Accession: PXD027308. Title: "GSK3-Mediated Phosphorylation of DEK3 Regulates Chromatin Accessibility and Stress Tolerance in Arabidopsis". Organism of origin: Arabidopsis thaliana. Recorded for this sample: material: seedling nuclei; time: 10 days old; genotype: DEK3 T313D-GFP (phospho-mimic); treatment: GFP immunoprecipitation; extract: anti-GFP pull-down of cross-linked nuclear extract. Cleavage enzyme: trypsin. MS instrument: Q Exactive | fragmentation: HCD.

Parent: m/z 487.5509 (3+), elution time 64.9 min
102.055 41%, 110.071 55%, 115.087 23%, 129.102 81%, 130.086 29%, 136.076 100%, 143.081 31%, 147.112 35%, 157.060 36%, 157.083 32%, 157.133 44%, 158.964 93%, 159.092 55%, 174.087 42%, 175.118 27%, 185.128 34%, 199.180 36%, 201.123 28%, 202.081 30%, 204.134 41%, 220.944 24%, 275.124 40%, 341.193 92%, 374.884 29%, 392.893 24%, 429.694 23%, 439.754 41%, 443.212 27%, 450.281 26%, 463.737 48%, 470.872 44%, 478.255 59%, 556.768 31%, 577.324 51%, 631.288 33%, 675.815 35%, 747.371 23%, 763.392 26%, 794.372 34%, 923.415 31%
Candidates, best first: {"NSM(+15.99)ADYWVHHGK": "99%"}
Modifications: oxidation on M3
Monoisotopic mass: 1459.6303 Da
Intensity explained: 50%
Backbone bonds with an ion: 9 of 11
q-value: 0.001
Observed mass: 1459.631 Da
Order not shown by the fragments: N1-S2, A4-D5
Interpreted peaks: 147.112 [y1], 204.134 [y2], 341.193 [y3], 478.255 [y4], 577.324 [y5], 763.392 [y6], 463.737 [y7++], 556.768 [y9++], 202.081 [b2], 129.102 [y1-H2O], 130.086 [y1-NH3], 174.087 [a2], 275.124 [internal HH], 110.071 [imm. H], 136.076 [imm. Y], 159.092 [imm. W]